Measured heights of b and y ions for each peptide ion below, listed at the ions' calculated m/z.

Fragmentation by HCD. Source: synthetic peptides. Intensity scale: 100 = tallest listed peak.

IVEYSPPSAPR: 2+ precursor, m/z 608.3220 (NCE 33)
175.119,1 = y1 / 213.160,51 = b2 / 264.150,3 = y5²⁺ / 272.172,6 = y2 / 312.677,31 = y6²⁺
342.202,23 = b3 / 343.209,5 = y3 / 356.193,2 = y7²⁺ / 430.241,3 = y4 / 505.266,2 = b4
527.294,20 = y5 / 624.346,100 = y6 / 711.378,57 = y7 / 874.442,47 = y8 / 1003.484,70 = y9
1102.553,6 = y10

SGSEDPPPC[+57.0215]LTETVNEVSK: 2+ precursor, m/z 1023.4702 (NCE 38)
145.061,11 = b2 / 147.113,13 = y1 / 232.093,12 = b3 / 234.145,51 = y2 / 333.213,18 = y3
361.135,10 = b4 / 462.256,11 = y4 / 476.162,9 = b5 / 573.215,11 = b6 / 576.299,21 = y5
640.314,2 = y11²⁺ / 670.268,13 = b7 / 675.367,8 = y6 / 688.840,20 = y12²⁺ / 737.366,100 = y13²⁺
776.415,16 = y7 / 785.893,32 = y14²⁺ / 905.457,7 = y8 / 1006.505,20 = y9 / 1119.589,13 = y10
1279.620,9 = y11 / 1376.673,30 = y12 / 1473.725,21 = y13 / 1570.778,9 = y14

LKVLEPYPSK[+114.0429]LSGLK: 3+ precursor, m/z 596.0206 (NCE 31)
147.113,8 = y1 / 242.186,14 = b2 / 317.218,4 = y3 / 340.721,20 = b6²⁺ / 341.255,8 = b3
380.240,2 = y6²⁺ / 404.250,11 = y4 / 454.339,3 = b4 / 472.282,100 = y8²⁺ / 517.334,12 = y5
553.814,5 = y9²⁺ / 583.381,20 = b5 / 602.340,47 = y10²⁺ / 666.862,6 = y11²⁺ / 680.434,19 = b6
723.404,2 = y12²⁺ / 759.472,10 = y6 / 763.932,3 = b13²⁺ / 772.938,11 = y13²⁺ / 836.985,9 = y14²⁺
843.497,25 = b7 / 846.504,26 = y7 / 943.557,95 = y8 / 1106.620,2 = y9 / 1203.673,14 = y10